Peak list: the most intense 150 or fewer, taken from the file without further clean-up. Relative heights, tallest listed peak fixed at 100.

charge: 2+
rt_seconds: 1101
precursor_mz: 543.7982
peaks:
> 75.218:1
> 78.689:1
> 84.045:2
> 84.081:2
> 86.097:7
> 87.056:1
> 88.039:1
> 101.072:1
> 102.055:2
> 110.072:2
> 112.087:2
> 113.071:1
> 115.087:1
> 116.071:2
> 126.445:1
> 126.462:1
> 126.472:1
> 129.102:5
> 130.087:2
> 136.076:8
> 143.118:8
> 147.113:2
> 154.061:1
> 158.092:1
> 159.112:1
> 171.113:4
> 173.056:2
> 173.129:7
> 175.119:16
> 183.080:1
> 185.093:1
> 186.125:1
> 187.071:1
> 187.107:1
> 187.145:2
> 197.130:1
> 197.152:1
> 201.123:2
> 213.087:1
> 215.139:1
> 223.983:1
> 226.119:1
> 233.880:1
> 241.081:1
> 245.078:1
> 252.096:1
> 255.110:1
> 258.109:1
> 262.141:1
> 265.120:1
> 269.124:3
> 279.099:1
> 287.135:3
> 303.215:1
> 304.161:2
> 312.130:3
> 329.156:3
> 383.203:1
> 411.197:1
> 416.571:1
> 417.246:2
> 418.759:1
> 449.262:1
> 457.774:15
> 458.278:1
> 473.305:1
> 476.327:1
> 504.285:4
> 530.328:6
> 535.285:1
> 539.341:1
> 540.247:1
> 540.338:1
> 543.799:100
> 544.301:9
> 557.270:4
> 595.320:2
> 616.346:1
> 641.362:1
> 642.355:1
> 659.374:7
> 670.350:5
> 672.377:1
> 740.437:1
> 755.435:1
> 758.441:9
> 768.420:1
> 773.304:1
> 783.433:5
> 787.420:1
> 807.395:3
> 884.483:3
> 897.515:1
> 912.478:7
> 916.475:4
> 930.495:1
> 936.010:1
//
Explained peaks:
y1	175.119
y2	304.161
y3	417.246
y4	530.328
y5	659.374
y6	758.441
y7²⁺	457.774
b2	173.056
b3	329.156
b5	557.270
b6	670.350
b7	783.433
b8	912.478
y1-NH3	158.092
y2-NH3	287.135
y5-H2O	641.362
y5-NH3	642.355
y6-H2O	740.437
y7-NH3	897.515
y7-NH3²⁺	449.262
b3-NH3	312.130
b4-NH3	411.197
b5-NH3	540.247
a7	755.435
a8	884.483
parent-NH3²⁺	535.285
parent²⁺	543.799
immonium E-H2O	84.045
immonium L/I	86.097
immonium D	88.039
immonium E	102.055
immonium R-NH3	112.087
y7²⁺ 13C	458.278
parent²⁺ 13C	544.301
Candidate: GDRVELIER
Reliability: 0.99
Alternatives: none
Molecular formula: C45H79N15O16
Bonds covered: 7 of 8
Source protein: Uncharacterized protein (SMACR_06560, A0A8S8ZS49)
Protein's organism: Sordaria macrospora
Precursor neutral mass: 1085.582 Da

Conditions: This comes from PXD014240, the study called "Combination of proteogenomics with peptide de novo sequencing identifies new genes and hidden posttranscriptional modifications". The sample was sourced from Sordaria macrospora. Digestion of the proteins employed trypsin.